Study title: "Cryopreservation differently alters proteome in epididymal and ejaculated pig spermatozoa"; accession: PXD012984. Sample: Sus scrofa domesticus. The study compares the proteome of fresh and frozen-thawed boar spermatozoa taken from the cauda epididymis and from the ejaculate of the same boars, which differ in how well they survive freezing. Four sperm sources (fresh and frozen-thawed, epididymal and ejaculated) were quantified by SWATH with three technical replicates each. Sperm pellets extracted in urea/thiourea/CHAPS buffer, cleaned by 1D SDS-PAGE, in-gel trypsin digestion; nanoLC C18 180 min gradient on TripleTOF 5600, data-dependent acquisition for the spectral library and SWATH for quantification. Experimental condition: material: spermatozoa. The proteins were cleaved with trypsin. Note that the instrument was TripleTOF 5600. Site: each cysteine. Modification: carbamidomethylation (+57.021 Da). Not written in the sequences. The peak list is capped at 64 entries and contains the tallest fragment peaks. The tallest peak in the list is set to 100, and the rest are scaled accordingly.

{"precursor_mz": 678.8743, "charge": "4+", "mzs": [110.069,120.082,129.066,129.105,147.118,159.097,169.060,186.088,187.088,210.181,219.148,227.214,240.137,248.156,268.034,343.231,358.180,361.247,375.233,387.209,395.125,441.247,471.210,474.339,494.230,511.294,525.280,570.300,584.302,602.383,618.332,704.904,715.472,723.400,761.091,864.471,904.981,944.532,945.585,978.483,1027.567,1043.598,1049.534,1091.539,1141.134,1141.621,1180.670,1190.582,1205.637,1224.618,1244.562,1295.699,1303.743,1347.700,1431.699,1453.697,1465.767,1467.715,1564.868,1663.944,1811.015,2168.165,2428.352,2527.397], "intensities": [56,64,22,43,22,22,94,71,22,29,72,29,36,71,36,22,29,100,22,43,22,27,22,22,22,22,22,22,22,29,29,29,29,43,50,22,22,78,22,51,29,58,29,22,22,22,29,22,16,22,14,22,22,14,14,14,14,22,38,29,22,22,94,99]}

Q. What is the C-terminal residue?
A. K, lysine.

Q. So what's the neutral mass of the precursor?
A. The calculation (m/z − 1.00728) × 4 returns 2711.468 Da.

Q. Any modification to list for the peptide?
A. The answer is no.

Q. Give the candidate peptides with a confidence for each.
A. GQVFLNDKFVGVLDHVNDQLILTK
Match probability: 0.99

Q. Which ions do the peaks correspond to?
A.
248.156  y2
361.247  y3
715.472  y6
944.532  y8
1043.598  y9
1180.670  y10
1295.699  y11
704.904  y12(2+)
1564.868  y14
1663.944  y15
1811.015  y16
1027.567  y18(2+)
2168.165  y19
723.400  y19(3+)
1141.134  y20(2+)
761.091  y20(3+)
2428.352  y21
2527.397  y22
186.088  b2
1049.534  b9
525.280  b9(2+)
1205.637  b11
343.231  y3-18
169.060  b2-17
110.069  imm. H
120.082  imm. F

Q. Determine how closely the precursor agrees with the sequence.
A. Calc. m/z 678.8734, error +1.3 ppm.

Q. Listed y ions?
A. y2, y3, y6, y8, y9, y10, y11, y12, y14, y15, y16, y18, y19, y20, y21 and y22.

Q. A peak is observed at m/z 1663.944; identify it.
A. For m/z 1663.944, the assignment is y15: the last 15 residues (VGVLDHVNDQLILTK), charge 1+.